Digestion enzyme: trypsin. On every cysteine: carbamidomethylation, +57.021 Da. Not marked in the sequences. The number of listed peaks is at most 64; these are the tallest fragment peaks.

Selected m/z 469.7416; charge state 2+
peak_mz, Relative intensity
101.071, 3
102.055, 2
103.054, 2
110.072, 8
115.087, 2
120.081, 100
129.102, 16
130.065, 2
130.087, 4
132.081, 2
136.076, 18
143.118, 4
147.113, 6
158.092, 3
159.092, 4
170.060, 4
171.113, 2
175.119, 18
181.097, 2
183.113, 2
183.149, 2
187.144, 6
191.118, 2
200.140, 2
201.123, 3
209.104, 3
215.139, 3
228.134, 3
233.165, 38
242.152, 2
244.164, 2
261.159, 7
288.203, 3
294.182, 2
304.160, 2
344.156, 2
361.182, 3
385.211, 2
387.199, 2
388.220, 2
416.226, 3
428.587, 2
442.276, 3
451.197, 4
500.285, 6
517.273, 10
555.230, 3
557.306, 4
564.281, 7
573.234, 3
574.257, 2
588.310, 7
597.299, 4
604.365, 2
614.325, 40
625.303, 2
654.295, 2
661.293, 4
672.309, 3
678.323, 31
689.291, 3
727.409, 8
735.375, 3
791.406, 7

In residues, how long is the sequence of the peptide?
Its length is 7 residues.

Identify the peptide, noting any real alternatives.
1) FLNLM[Oxidation]ER - 99%

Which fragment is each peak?
E immonium (102.055), F immonium (120.081), y(1)-NH3 (158.092), y(1) (175.119), int LN-CO (200.140), int LN (228.134), a(2) (233.165), b(2) (261.159), y(2) (304.160), y(6)-H2O²⁺ (387.199), y(3) (451.197), y(4)-CH4SO (500.285), y(4) (564.281), y(5)-CH4SO (614.325), y(5)-NH3 (661.293), y(5) (678.323), y(6)-CH4SO (727.409), y(6) (791.406)

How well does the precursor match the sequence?
Against the calculated m/z of 469.7418, the error is -0.5 ppm.

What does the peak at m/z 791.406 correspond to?
The identity of the m/z 791.406 peak is y(6): the last 6 residues (LNLMER), charge 1+.

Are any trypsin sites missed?
Count: 0.